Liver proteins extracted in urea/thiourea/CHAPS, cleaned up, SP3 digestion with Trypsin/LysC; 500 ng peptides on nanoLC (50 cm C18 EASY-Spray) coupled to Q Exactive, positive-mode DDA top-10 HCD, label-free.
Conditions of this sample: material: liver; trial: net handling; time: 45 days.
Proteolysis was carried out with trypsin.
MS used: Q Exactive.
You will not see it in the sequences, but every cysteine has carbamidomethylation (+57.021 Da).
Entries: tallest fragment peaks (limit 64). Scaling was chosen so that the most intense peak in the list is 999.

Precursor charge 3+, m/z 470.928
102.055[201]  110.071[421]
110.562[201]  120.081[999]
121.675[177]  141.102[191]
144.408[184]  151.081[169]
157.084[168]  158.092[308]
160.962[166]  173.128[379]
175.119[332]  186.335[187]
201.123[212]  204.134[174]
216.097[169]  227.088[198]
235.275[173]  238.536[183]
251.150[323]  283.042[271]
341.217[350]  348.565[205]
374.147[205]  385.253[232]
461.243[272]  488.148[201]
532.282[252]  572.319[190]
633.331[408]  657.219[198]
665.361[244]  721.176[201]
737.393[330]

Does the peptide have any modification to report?
No.

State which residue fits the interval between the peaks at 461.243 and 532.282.
A gap of 71.039 fits alanine (A), residue mass 71.037.

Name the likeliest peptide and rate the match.
LHTLEALTASQAR (prob. 0.99)

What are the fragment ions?
Imm-E at 102.055; Imm-H at 110.071; y1-NH3 at 158.092; y1 at 175.119; b2 at 251.150; y4 at 461.243; y5 at 532.282; y6 at 633.331; b6 at 665.361

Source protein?
Acyl-CoA-binding domain-containing protein 5 (ACBD5, A0A671WJU3), residues 439 to 451.

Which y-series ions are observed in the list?
y1, y4, y5 and y6.

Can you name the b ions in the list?
b2 and b6.